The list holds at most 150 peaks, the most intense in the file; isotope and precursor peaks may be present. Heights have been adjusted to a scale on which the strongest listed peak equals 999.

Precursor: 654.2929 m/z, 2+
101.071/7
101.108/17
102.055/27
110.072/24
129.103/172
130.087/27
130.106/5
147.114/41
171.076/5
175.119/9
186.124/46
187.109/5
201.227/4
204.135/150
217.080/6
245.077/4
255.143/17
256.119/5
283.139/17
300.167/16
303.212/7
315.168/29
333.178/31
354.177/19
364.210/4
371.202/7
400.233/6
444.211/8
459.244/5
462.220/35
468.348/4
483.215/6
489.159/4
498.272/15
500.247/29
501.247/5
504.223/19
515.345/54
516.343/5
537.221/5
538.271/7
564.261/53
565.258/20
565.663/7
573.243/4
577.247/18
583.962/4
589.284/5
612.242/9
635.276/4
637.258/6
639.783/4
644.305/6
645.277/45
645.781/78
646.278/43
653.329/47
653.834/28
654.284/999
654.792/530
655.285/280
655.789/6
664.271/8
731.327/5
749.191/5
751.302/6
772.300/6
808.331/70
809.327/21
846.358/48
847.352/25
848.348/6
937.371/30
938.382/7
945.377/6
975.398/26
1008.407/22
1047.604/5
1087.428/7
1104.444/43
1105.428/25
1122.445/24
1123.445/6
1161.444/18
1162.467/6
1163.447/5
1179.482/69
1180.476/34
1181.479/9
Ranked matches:
* KGNAEGSSDEEGK	0.99
Mods: none | Theoretical neutral mass: 1306.5637 Da | Explained intensity: 80% | Bond coverage: 12 of 12 | Source protein: Hepatoma-derived growth factor (HDGF, P51858) | Position in protein: 126-138 | Taxon: Homo sapiens | Precursor neutral mass: 1306.571 Da
Annotated peaks: [(101.108, "a1"), (102.055, "immonium E"), (129.103, "y1-H2O"), (130.087, "y1-NH3"), (130.106, "y1-H2O iso1"), (147.114, "y1"), (186.124, "b2"), (187.109, "y2-NH3"), (204.135, "y2"), (217.080, "DE-CO internal"), (245.077, "DE internal"), (283.139, "b3-NH3"), (300.167, "b3"), (315.168, "y3-H2O"), (333.178, "y3"), (354.177, "b4-NH3"), (371.202, "b4"), (444.211, "y4-H2O"), (462.220, "y4"), (483.215, "b5-NH3"), (500.247, "b5"), (501.247, "b5 iso1"), (577.247, "y5"), (644.305, "b7"), (645.277, "precursor-H2O(2+)"), (645.781, "precursor-NH3(2+)"), (646.278, "precursor-NH3(2+) iso1"), (654.284, "precursor(2+)"), (654.792, "precursor(2+) iso1"), (664.271, "y6"), (731.327, "b8"), (751.302, "y7"), (808.331, "y8"), (809.327, "y8 iso1"), (846.358, "b9"), (937.371, "y9"), (938.382, "y9 iso1"), (975.398, "b10"), (1008.407, "y10"), (1087.428, "b11-NH3"), (1104.444, "b11"), (1105.428, "y11-NH3"), (1122.445, "y11"), (1123.445, "y11 iso1"), (1161.444, "b12"), (1162.467, "y12-NH3"), (1179.482, "y12"), (1180.476, "y12 iso1"), (1181.479, "y12 iso2")]

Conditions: Species: Homo sapiens. Conditions of this sample: material: cell line; clinical group: cervical cancer; strain: ME180C13. The proteins had been digested by trypsin. Tandem mass spectra were obtained by HCD.